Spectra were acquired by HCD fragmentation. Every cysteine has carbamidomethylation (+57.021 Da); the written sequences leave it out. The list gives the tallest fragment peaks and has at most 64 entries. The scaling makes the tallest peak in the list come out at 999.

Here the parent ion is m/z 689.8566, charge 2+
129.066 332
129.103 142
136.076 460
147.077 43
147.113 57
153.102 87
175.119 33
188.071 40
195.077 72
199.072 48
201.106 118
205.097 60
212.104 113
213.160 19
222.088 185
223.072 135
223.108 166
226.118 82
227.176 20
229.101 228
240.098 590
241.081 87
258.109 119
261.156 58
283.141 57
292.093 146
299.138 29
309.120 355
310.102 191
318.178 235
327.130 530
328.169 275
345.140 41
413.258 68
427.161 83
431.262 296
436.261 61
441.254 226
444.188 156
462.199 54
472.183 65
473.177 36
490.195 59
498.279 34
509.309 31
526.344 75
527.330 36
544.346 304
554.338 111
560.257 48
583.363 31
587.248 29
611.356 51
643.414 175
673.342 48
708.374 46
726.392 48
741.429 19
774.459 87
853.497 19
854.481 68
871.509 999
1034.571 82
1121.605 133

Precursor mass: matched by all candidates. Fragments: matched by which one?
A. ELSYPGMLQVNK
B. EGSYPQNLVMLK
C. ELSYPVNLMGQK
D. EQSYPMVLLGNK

Option D: EQSYPMVLLGNK. Per candidate, the matched b and y ions number 2 for A, 1 for B, 1 for C and 13 for D.

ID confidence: very high
Fragment annotation: 147.11 = y1; 261.16 = y2; 318.18 = y3; 431.26 = y4; 544.35 = y5; 643.41 = y6; 774.46 = y7; 871.51 = y8; 436.26 = y8^2+; 1034.57 = y9; 1121.61 = y10; 258.11 = b2; 345.14 = b3; 129.10 = y1-H2O; 854.48 = y8-NH3; 240.10 = b2-H2O; 241.08 = b2-NH3; 327.13 = b3-H2O; 490.20 = b4-H2O; 587.25 = b5-H2O; 201.11 = PM-CO internal; 213.16 = VL internal; 227.18 = LL internal; 229.10 = PM internal; 328.17 = PMV internal; 441.25 = PMVL internal; 554.34 = PMVLL internal; 611.36 = PMVLLG internal; 136.08 = Y immonium